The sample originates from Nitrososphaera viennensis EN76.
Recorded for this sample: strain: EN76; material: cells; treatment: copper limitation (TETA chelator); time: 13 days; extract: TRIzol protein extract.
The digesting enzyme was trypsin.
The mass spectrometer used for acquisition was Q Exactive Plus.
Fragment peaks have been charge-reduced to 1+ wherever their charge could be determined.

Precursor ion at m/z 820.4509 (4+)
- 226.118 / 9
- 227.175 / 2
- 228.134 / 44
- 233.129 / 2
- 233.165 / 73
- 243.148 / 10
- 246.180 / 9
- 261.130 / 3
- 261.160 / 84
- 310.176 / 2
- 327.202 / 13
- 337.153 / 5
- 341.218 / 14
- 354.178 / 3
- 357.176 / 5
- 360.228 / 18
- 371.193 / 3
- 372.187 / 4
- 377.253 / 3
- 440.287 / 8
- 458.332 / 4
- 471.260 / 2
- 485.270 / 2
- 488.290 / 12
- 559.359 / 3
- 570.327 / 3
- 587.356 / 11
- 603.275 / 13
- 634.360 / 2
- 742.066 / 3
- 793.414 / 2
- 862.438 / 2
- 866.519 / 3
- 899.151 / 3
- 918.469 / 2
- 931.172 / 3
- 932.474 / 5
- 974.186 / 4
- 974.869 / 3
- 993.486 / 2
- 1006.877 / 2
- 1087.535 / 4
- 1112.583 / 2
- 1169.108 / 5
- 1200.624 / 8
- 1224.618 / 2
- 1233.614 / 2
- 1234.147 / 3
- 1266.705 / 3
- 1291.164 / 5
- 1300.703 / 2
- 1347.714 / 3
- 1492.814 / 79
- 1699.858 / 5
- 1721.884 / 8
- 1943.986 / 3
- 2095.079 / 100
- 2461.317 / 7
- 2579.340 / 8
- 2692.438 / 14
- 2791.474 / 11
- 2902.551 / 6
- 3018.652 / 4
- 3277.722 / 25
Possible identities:
#1 FLVQVIIENKPYINDPEGETIHRDLVVK	99%
Mods: none
Mass error: +1.0 ppm
Bonds covered: 15 of 27
From protein: Phosphoribosylformylglycinamidine synthase subunit PurS (purS, A0A060HHP2)
Location: 11-38
Observed mass: 3277.774 Da
Residues whose order the peaks leave open: F1-L2, N9-K10, P11-I13, N14-D15, P16-E17, G18-T20, H22-D24, L25-V26, V27-K28
Fragment matches:
mz,ion
227.175,int(II)
228.134,int(VQ)
233.165,a2+
243.148,b2-H2O+
246.180,y2+
261.160,b2+
327.202,y8+++
341.218,int(LVQ)
354.178,int(ENK-H2O)
357.176,int(IEN)
360.228,b3+
372.187,int(ENK)
440.287,int(LVQV)
458.332,y4+
471.260,b4-NH3+
485.270,int(IENK)
488.290,b4+
559.359,a5+
570.327,b5-NH3+
587.356,b5+
603.275,int(PYIND)
866.519,y7+
931.172,y24+++
1006.877,y26+++
1169.108,y20++
1224.618,y21-H2O++
1233.614,y21++
1266.705,y11+
1492.814,y13+
1721.884,y15+
2095.079,y18+
2579.340,y22+
2692.438,y23+
2791.474,y24+
2902.551,y25-NH3+
3018.652,y26+